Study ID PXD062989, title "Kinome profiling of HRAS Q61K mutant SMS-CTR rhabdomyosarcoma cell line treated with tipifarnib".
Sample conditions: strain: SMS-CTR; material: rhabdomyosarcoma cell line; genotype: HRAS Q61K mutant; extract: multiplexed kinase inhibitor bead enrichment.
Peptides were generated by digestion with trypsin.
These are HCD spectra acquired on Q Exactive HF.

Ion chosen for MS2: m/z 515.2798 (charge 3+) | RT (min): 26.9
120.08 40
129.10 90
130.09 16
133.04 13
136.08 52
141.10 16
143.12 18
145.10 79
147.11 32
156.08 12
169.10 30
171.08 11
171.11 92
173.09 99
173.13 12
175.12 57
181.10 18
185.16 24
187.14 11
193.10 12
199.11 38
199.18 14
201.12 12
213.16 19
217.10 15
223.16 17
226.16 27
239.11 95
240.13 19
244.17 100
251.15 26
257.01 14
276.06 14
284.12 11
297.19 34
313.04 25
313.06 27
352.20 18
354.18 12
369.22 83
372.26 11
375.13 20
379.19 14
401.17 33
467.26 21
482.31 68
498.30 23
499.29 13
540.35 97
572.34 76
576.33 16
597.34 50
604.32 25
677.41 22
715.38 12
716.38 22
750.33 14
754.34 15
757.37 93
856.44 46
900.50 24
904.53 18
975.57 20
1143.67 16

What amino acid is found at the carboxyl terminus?
Lysine, symbol K.

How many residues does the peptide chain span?
15 amino acid residues.

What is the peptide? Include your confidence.
PTSDPAANLHPAKPK
Conf.: firm, 99%

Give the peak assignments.
y1-H2O = 129.10 | y1-NH3 = 130.09 | y1 = 147.11 | a2 = 171.11 | b2-H2O = 181.10 | b2 = 199.11 | y2-H2O = 226.16 | PAA internal = 240.13 | y2 = 244.17 | DPA internal = 284.12 | PAK internal = 297.19 | PAAN internal = 354.18 | y3 = 372.26 | b4 = 401.17 | PAANL internal = 467.26 | y5 = 540.35 | y11++ = 572.34 | PAANLH internal = 604.32 | y6 = 677.41 | y14-NH3++ = 715.38 | b8 = 754.34 | y8 = 904.53 | y9 = 975.57 | y11 = 1143.67

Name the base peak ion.
mz=244.17; ion=y2; description=the last 2 residues (PK), charge 1+

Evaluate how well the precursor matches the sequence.
Calculated m/z: 515.2791; error: +1.4 ppm.

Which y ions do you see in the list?
y1, y2, y3, y5, y6, y8, y9 and y11.